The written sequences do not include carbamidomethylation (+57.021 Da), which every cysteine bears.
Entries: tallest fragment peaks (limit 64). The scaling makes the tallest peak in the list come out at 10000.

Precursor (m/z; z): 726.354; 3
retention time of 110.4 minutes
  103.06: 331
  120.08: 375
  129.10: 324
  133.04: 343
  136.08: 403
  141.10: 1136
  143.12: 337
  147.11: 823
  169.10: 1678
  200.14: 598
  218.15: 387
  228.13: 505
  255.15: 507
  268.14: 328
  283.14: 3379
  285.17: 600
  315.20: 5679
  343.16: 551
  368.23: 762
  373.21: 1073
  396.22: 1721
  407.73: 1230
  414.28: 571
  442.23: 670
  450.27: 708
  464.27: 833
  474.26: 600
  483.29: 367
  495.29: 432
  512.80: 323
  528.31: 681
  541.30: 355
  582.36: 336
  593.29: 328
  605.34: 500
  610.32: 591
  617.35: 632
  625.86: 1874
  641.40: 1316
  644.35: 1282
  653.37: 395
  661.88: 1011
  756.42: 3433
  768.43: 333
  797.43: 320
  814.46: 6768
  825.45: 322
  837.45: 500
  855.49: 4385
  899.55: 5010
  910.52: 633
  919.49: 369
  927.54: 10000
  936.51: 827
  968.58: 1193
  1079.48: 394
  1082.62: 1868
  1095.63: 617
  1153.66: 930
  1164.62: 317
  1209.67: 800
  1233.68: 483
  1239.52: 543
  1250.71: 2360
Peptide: AVIQAVDQICDDFEVTPEK
Assignment confidence: good
PTMs: only the fixed ones
Calculated monoisotopic mass: 2176.0358 Da
Backbone bonds with an ion: 8 of 18
Order taken from the database: A1-A5, D7-Q8, D11-V15, P17-E18
What each peak is:
- Imm-F, 120.08
- y1-18, 129.10
- Imm-C(cam), 133.04
- a2, 143.12
- y1, 147.11
- y3, 373.21
- y4, 474.26
- b5, 483.29
- b6, 582.36
- b8, 825.45
- y9, 1079.48
- y10, 1239.52

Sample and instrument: For digestion, trypsin was used. Note that fragmentation was by HCD.